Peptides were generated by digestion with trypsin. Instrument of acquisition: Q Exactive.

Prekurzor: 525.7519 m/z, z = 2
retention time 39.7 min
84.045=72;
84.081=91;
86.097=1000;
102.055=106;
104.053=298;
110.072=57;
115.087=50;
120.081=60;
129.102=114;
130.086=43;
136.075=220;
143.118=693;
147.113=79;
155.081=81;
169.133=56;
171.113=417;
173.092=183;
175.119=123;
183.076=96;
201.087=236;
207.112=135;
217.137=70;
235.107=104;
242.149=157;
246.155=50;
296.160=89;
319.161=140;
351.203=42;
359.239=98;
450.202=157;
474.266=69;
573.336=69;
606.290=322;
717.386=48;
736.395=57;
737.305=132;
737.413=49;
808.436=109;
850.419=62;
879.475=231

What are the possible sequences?
EALMGVMGDK [99%]

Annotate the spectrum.
84.045 (immonium E-H2O), 84.081 (immonium K-NH3), 86.097 (immonium L/I), 102.055 (a1), 104.053 (immonium M), 129.102 (y1-H2O), 130.086 (y1-NH3), 147.113 (y1), 173.092 (a2), 183.076 (b2-H2O), 201.087 (b2), 296.160 (b3-H2O), 319.161 (y3), 450.202 (y4), 606.290 (y6), 850.419 (y8)

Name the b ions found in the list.
b2.

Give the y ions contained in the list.
y1, y3, y4, y6 and y8.

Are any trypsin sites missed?
No, none.